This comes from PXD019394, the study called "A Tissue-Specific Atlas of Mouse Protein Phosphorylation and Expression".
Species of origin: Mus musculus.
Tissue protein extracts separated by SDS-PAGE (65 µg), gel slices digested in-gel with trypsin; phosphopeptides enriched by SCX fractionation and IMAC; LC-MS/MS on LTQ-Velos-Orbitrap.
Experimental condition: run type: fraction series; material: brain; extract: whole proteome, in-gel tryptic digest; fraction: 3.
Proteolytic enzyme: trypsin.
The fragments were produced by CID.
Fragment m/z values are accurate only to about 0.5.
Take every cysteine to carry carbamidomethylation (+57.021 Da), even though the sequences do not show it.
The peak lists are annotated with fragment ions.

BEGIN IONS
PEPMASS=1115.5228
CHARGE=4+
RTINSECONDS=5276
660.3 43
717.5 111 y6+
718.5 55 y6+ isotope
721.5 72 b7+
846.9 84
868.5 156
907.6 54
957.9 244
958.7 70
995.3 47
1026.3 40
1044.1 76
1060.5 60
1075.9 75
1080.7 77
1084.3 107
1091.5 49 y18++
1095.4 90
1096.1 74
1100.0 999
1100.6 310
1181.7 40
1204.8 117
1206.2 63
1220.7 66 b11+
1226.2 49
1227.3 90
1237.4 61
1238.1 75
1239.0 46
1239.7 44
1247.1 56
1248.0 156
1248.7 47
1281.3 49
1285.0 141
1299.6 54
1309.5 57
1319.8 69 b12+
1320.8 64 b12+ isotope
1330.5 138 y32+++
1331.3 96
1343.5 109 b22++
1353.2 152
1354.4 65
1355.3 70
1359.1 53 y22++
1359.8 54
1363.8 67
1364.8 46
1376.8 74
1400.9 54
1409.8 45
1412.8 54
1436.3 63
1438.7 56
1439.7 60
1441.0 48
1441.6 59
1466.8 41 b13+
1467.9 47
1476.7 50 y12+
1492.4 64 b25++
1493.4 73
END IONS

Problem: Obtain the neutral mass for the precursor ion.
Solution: Multiplying (m/z − 1.00728) by 4 gives a neutral mass of 4458.062 Da.

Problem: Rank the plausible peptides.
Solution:
  AAEQAHLWAELVFLYDKYEEYDNAIITM(ox)M(ox)NHPTDAWK, 0.98

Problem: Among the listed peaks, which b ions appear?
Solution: b7, b11, b12, b13, b22 and b25.

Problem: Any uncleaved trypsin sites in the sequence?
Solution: Missed after K17; count 1.